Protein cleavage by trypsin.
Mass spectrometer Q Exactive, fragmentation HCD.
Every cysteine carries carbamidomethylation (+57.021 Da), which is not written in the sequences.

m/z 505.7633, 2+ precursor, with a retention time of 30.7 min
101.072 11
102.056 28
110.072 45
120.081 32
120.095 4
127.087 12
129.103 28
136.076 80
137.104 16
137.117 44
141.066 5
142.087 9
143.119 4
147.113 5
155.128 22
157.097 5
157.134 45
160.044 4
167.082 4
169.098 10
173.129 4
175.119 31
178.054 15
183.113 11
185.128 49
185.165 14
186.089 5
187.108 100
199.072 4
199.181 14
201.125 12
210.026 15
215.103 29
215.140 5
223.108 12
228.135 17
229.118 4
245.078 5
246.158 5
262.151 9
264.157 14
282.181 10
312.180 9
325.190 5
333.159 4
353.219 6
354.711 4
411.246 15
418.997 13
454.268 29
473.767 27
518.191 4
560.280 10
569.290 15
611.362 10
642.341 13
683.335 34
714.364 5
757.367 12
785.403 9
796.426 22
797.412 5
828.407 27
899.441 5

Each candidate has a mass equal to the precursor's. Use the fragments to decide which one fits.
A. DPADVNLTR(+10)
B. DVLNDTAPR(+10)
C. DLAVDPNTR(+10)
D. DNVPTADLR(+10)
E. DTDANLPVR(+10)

Chosen: B (DVLNDTAPR(+10)). How many b and y ions match? 1 for A, 8 for B, 2 for C, 1 for D and 1 for E.

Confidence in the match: near certain, 99%
Fragment annotation: 185.128 -> y1; 187.108 -> a2; 215.103 -> b2; 282.181 -> y2; 353.219 -> y3; 454.268 -> y4; 569.290 -> y5; 683.335 -> y6; 796.426 -> y7